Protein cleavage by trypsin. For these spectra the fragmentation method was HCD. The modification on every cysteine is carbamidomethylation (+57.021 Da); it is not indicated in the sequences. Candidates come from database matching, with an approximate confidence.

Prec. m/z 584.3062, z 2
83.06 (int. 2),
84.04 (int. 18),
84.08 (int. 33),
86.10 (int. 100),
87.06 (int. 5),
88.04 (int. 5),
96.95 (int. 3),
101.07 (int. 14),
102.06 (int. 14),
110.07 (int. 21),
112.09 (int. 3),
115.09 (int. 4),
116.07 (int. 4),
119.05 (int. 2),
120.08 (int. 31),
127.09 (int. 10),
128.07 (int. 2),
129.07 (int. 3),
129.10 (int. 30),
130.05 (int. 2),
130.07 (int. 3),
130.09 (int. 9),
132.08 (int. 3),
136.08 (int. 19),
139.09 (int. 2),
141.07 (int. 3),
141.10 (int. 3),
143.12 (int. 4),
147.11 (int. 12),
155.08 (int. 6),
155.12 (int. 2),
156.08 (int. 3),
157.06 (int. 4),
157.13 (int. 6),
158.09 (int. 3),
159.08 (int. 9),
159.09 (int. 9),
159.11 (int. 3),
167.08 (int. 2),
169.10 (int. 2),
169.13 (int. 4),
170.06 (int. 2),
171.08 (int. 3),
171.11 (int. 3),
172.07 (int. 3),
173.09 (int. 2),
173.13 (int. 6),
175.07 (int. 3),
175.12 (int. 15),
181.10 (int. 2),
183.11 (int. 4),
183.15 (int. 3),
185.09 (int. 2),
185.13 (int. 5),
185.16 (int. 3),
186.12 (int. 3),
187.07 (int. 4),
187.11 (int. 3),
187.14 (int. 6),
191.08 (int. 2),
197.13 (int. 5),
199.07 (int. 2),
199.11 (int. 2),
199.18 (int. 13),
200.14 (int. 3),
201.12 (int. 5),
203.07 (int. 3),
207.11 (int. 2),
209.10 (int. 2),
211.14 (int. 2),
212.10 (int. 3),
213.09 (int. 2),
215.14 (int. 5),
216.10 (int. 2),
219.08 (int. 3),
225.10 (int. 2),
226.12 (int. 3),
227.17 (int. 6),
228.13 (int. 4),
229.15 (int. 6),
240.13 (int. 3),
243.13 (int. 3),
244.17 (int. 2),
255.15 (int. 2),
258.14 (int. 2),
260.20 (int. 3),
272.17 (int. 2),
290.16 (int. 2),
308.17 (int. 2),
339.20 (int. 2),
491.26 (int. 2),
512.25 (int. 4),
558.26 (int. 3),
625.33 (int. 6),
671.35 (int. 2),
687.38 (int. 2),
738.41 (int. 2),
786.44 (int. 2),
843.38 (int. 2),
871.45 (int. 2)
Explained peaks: y1 +R at 175.12, y4 +YSS at 512.25, y5 +L at 625.33, y6 +L at 738.41, b2 +SD at 203.07, y1-NH3 at 158.09, a2 at 175.07, imm(L/I) at 86.10, imm(N) at 87.06, imm(D) at 88.04, imm(R-NH3) at 112.09, imm(Y) at 136.08
Peptide call: SDLNLLYSSR
Match confidence: favoured
Lower-ranked matches: n/a